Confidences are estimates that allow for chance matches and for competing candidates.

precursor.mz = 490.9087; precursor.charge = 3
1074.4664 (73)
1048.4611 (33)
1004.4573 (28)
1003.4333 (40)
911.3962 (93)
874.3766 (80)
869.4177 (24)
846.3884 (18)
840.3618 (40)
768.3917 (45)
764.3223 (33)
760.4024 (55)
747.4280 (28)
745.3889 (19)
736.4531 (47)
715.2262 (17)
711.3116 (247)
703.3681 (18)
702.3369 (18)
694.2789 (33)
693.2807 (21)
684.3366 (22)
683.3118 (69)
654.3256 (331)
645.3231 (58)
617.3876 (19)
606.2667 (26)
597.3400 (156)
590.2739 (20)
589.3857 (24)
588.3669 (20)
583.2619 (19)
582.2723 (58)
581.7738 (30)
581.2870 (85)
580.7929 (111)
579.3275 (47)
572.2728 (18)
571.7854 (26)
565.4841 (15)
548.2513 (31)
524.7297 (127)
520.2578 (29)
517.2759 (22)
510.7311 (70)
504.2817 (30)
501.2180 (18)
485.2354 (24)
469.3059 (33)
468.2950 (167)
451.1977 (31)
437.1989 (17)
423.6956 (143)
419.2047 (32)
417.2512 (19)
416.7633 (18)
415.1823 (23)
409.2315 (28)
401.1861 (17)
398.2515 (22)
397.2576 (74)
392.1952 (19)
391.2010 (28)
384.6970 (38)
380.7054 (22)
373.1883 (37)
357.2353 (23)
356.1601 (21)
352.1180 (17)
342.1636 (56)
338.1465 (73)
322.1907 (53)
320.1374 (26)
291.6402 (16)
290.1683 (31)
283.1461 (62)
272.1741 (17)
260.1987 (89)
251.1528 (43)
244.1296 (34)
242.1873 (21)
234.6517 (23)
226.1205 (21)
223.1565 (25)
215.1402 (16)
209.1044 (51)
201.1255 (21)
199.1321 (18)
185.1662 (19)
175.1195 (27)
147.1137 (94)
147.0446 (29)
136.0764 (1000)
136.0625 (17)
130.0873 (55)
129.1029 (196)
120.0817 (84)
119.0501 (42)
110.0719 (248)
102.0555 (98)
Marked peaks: 147.1137 y1; 260.1987 y2; 397.2576 y3; 199.1321 y3(2+); 468.2950 y4; 234.6517 y4(2+); 597.3400 y5; 760.4024 y6; 380.7054 y6(2+); 580.7929 y9(2+); 654.3256 y10(2+); 582.2723 b4; 291.6402 b4(2+); 711.3116 b5; 356.1601 b5(2+); 874.3766 b6; 1074.4664 b8; 606.2667 b9(2+); 129.1029 y1-18; 130.0873 y1-17; 242.1873 y2-18; 579.3275 y5-18; 290.1683 y5-18(2+); 571.7854 y9-18(2+); 572.2728 y9-17(2+); 645.3231 y10-18(2+); 283.1461 a2; 846.3884 a6; 485.2354 parent-17(3+); 209.1044 int(AH); 223.1565 int(HI-28); 251.1528 int(HI); 320.1374 int(EAH-18); 322.1907 int(AHI); 338.1465 int(EAH); 419.2047 int(FRD); 548.2513 int(FRDE); 102.0555 Imm-E; 110.0719 Imm-H; 120.0817 Imm-F; 136.0764 Imm-Y
Top candidate: YFRDEYEAHIK 99%
PTMs: none; Molecular formula: C68H95N17O20; Mass error: +7.0 ppm; Bond coverage: 9 of 10; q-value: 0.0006; Observed mass: 1469.704 Da

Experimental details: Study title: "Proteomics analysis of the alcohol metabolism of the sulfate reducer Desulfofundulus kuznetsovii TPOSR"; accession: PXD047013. Sample source (organism): Desulfofundulus sp. TPOSR. The sample: strain: TPOSR (DSM 110707); genome: GCF_011393055.1; material: cells; treatment: methanol (20 mM) as electron donor; time: mid-exponential phase. Enzymatic digestion was performed using trypsin. Spectra were recorded on Orbitrap Exploris 480 using HCD fragmentation.